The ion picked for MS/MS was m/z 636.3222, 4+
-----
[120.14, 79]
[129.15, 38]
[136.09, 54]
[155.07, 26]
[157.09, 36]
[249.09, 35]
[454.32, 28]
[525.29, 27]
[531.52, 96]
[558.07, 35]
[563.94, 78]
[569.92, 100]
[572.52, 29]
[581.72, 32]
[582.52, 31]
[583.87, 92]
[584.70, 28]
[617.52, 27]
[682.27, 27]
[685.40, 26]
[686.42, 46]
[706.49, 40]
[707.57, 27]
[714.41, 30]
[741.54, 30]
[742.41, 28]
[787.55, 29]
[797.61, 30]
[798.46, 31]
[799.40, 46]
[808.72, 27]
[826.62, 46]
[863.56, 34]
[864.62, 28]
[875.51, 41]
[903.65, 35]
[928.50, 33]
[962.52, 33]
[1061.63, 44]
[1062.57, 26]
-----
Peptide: KDEAELLEFSFATPTSSGDTIKR, 0.90
Modifications: none
Molecular formula: C111H176N28O40
Monoisotopic mass: 2541.2599 Da
Mass error: -0.1 ppm
Explained intensity: 33%
Bonds covered: 6 of 22
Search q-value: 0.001
Residues the ladder does not order: K1-L6, F9-F11, A12-T13, P14-T15, S16-R23
Ion assignments: 120.14 [immonium F], 157.09 [y1-H2O], 531.52 [y10 2+], 581.72 [y11 2+ or b10 2+], 617.52 [y12 2+], 686.42 [b6], 741.54 [b13 2+], 799.40 [b7], 863.56 [y8], 928.50 [b8], 1061.63 [y10], 1062.57 [y10 isotope]

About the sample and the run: Sample source (organism): Exaiptasia diaphana. Experimental condition: material: host tissue fraction (symbionts removed). Digestion was done with trypsin. The spectra come from Orbitrap Fusion Lumos, and fragmentation was by HCD. Expect fragment mass errors of up to 0.5 m/z.